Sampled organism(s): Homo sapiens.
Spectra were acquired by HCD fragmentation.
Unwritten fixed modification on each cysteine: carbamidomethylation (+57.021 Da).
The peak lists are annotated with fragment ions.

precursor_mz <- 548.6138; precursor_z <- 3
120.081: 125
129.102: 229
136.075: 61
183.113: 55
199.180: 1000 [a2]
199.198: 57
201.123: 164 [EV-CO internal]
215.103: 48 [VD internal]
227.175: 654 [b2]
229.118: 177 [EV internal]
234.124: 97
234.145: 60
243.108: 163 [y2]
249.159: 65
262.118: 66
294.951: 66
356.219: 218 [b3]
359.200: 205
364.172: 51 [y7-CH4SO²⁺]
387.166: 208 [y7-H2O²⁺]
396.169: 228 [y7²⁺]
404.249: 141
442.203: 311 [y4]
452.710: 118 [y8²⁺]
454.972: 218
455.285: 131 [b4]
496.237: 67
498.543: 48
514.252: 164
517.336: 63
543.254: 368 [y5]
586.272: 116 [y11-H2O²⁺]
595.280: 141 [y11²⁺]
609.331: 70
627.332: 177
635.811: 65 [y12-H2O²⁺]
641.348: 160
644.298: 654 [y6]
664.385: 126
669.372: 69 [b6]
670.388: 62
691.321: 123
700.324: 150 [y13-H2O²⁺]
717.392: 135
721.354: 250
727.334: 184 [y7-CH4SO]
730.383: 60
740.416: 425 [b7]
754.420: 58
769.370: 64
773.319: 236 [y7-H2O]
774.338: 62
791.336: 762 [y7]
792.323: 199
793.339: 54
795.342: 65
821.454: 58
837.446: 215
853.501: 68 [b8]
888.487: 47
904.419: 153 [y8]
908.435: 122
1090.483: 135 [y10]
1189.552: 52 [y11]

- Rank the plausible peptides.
  - IIEVVDAIM(ox)TTAQSH, probability 99%

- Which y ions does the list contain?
  y2, y4, y5, y6, y7, y8, y10 and y11.

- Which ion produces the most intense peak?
  m/z 199.180: a2, the first 2 residues (II), charge 1+, minus CO.

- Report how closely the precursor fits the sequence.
  With a calculated m/z of 548.6152, the error comes to -2.5 ppm.